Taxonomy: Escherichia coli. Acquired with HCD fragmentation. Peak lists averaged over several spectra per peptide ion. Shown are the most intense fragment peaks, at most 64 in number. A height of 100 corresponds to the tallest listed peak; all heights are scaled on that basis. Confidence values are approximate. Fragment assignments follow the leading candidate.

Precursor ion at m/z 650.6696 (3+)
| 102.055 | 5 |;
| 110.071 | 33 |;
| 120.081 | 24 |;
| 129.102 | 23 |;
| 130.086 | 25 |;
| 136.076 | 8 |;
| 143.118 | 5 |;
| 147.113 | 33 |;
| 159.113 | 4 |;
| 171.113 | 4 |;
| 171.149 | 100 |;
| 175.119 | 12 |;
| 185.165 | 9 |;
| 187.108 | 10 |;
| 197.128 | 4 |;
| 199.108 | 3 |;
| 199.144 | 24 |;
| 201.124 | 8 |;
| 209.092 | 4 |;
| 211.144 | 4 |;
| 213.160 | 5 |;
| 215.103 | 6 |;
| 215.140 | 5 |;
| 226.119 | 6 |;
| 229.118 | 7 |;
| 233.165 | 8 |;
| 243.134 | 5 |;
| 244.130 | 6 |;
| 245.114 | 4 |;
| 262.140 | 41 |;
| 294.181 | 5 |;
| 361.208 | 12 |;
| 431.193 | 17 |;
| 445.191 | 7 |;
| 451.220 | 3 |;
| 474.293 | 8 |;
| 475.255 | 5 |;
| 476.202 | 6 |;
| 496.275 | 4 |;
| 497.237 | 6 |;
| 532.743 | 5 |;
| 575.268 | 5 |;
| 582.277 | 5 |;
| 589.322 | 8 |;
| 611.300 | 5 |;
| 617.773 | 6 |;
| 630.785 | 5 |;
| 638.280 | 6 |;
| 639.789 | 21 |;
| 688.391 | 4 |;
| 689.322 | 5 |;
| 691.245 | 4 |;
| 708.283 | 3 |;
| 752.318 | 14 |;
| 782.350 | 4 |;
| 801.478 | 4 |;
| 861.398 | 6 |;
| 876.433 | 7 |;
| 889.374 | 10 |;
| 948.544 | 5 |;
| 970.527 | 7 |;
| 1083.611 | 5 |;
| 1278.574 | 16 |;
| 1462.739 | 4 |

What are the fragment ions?
110.071 (H immonium), 120.081 (F immonium), 129.102 (y1-H2O), 130.086 (y1-NH3), 147.113 (y1), 159.113 (internal VS-CO), 171.149 (a2), 185.165 (internal LV-CO), 187.108 (internal VS), 199.144 (b2), 201.124 (internal DL-CO), 213.160 (internal LV), 215.103 (internal VD), 229.118 (internal DL), 244.130 (y2-H2O), 245.114 (y2-NH3), 262.140 (y2), 361.208 (y3), 445.191 (b9 2+), 474.293 (y4), 475.255 (internal FLVD), 575.268 (b11 2+), 589.322 (y5), 638.280 (b7), 688.391 (y6), 752.318 (b8), 801.478 (y7), 876.433 (y16 2+), 889.374 (b9), 948.544 (y8)

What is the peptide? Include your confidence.
VVSGGTDNHLFLVDLVDK, carrying a sodium ion in place of a proton (+21.982 Da) at an undetermined site [0.99]

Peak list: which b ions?
b2, b7, b8, b9 and b11.

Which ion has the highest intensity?
m/z 171.149 is labelled a2, which refers to the first 2 residues (VV), charge 1+, minus CO.